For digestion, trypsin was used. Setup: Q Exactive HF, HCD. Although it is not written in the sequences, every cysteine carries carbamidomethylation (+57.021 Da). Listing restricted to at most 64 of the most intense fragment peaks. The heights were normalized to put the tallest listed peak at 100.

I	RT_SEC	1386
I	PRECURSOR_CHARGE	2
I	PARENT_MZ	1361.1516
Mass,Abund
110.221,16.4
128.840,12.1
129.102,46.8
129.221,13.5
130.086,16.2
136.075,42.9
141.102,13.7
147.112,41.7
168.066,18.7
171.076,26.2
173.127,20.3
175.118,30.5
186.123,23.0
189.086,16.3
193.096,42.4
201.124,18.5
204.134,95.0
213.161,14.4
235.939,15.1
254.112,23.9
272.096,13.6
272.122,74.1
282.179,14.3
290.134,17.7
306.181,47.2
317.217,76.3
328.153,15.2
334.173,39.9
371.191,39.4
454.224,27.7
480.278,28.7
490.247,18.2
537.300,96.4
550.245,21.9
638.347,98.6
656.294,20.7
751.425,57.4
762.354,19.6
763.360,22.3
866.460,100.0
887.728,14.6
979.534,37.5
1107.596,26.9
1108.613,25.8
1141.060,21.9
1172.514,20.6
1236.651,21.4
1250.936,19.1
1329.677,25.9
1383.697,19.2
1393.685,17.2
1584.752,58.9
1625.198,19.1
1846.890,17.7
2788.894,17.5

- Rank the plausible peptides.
  1. TSTVTSNANNFSNFEQIDLTGYIGK: 0.99

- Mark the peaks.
  y1-H2O at 129.102, y1-NH3 at 130.086, imm Y at 136.075, y1 at 147.112, b2-H2O at 171.076, int TV-CO at 173.127, y2-H2O at 186.123, b2 at 189.086, int TV at 201.124, y2 at 204.134, b3-H2O at 272.122, b3 at 290.134, y3 at 317.217, int GYI at 334.173, b4-H2O at 371.191, y4 at 480.278, b5 at 490.247, y5 at 537.300, y6 at 638.347, y7 at 751.425, b8 at 762.354, y8 at 866.460, y9 at 979.534, y10 at 1107.596, y11 at 1236.651, y12 at 1383.697, y14 at 1584.752